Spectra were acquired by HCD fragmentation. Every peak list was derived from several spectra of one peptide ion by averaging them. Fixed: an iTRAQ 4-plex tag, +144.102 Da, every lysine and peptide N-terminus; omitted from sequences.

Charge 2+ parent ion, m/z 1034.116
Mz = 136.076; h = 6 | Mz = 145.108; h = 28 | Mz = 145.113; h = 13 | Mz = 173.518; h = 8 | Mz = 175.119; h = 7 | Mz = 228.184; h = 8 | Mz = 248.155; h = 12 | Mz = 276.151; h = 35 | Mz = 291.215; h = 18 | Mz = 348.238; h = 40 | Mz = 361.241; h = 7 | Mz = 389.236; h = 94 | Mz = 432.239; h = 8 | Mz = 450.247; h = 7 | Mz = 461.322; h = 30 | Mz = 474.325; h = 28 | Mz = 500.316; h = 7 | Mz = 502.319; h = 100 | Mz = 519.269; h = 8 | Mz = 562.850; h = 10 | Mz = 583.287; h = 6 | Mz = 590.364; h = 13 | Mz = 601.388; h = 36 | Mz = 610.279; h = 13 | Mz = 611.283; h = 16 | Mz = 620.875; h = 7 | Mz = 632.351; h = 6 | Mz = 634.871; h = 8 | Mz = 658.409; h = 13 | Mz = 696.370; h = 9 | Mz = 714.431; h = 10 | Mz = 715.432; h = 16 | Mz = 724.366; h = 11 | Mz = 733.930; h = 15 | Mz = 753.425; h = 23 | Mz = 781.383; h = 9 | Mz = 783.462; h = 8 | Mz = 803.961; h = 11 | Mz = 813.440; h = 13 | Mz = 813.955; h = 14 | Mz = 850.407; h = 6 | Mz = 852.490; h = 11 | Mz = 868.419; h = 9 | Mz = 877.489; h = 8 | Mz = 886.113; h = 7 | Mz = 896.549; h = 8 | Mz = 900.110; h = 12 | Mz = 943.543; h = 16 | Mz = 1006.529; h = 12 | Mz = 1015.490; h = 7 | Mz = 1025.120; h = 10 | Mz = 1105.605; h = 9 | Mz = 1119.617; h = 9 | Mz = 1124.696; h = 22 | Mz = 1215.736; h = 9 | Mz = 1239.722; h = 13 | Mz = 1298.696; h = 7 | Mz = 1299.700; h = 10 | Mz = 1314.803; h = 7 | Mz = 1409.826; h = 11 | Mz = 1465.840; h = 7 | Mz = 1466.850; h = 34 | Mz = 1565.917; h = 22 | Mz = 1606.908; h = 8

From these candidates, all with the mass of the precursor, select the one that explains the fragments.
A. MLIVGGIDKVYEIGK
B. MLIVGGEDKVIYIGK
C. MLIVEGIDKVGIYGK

A, i.e. MLIVGGIDKVYEIGK.

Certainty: near certain
Peaks accounted for:
| m/z | ion |
|---|---|
| 136.076 | imm(Y) |
| 145.108 | tag ion |
| 248.155 | a(1) |
| 276.151 | b(1) |
| 291.215 | y(1) |
| 348.238 | y(2) |
| 361.241 | a(2) |
| 389.236 | b(2) |
| 461.322 | y(3) |
| 474.325 | a(3) |
| 502.319 | b(3) |
| 562.850 | y(7)(2+) |
| 590.364 | y(4) |
| 601.388 | b(4) |
| 658.409 | b(5) |
| 715.432 | b(6) |
| 733.930 | y(11)(2+) |
| 753.425 | y(5) |
| 783.462 | y(12)(2+) |
| 803.961 | b(12)(2+) |
| 852.490 | y(6) |
| 896.549 | y(14)(2+) |
| 943.543 | b(8) |
| 1025.120 | p-H2O(2+) |
| 1124.696 | y(7) |
| 1215.736 | b(9) |
| 1239.722 | y(8) |
| 1314.803 | b(10) |
| 1409.826 | y(10) |
| 1466.850 | y(11) |
| 1565.917 | y(12) |
| 1606.908 | b(12) |